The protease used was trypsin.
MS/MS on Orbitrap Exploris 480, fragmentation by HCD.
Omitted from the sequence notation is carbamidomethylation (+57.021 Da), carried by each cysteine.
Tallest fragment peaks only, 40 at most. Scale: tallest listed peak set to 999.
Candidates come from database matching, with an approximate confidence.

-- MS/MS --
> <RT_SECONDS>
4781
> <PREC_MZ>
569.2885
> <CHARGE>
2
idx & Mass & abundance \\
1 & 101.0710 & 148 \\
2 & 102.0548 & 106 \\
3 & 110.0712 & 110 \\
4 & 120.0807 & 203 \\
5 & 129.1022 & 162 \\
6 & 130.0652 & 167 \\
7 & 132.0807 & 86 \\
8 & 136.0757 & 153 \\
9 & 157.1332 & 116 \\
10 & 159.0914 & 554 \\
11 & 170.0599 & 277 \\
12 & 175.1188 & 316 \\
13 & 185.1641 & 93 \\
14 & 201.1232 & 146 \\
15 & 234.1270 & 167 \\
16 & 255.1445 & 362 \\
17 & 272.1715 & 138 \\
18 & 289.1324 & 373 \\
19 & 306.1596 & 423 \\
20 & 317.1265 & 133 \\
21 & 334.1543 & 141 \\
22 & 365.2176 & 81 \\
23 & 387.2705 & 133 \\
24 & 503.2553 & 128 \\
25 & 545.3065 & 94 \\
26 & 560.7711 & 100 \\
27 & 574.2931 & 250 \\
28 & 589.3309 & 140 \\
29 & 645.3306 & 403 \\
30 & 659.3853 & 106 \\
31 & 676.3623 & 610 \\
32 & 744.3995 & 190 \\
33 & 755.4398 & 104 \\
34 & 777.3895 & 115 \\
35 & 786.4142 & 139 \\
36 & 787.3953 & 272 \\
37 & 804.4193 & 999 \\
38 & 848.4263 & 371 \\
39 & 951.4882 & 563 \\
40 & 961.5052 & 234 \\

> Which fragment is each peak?
- y1, 175.1188
- y3, 387.2705
- y5, 589.3309
- y6, 676.3623
- y7, 804.4193
- y8, 951.4882
- b2, 334.1543
- y7-H2O, 786.4142
- y7-NH3, 787.3953
- a2, 306.1596
- precursor-NH3++, 560.7711
- immonium Q, 101.0710
- immonium F, 120.0807
- immonium W, 159.0914

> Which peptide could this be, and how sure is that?
WFQSSDLVR - 0.99
Probably co-isolated: ASEHPLAAAIVAAAQER, 3+, precursor 568.97. Ions: y4 503.2553, y5 574.2931, y6 645.3306, y7 744.3995, b8 777.3895, b9 848.4263, b10 961.5052